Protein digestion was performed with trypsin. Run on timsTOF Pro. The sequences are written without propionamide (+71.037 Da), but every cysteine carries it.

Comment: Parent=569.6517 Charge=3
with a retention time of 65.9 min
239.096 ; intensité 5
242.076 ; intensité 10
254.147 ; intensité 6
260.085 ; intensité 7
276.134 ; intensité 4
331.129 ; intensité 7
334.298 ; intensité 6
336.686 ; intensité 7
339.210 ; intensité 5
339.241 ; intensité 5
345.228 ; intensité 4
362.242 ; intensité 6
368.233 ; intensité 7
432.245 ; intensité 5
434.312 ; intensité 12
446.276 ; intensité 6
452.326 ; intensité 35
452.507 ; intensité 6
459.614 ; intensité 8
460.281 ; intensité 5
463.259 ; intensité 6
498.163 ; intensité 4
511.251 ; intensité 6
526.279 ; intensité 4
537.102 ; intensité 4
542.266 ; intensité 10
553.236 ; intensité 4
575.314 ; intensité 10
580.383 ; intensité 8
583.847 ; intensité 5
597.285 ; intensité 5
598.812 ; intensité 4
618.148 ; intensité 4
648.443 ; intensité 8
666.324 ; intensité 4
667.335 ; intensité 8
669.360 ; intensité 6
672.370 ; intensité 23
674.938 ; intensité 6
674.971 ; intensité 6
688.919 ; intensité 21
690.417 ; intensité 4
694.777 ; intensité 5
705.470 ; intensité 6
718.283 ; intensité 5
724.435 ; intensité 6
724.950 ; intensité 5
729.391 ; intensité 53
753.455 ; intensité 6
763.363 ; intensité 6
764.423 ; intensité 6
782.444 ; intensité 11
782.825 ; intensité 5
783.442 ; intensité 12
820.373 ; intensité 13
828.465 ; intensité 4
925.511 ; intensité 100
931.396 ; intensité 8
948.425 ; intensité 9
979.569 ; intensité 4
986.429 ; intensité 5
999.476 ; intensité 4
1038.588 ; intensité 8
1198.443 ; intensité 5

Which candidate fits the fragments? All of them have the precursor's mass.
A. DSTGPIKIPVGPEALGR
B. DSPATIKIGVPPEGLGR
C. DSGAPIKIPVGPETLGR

Candidate C: DSGAPIKIPVGPETLGR.

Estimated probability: 0.99
Ion assignments: 345.228 [y3] | 446.276 [y4] | 575.314 [y5] | 672.370 [y6] | 336.686 [y6 2+] | 729.391 [y7] | 828.465 [y8] | 925.511 [y9] | 463.259 [y9 2+] | 1038.588 [y10] | 583.847 [y11 2+] | 688.919 [y13 2+] | 724.435 [y14 2+] | 260.085 [b3] | 331.129 [b4] | 669.360 [b7] | 782.444 [b8] | 242.076 [b3-H2O] | 764.423 [b8-H2O] | 339.241 [internal PIK] | 452.326 [internal PIKI] | 648.443 [internal PIKIPV]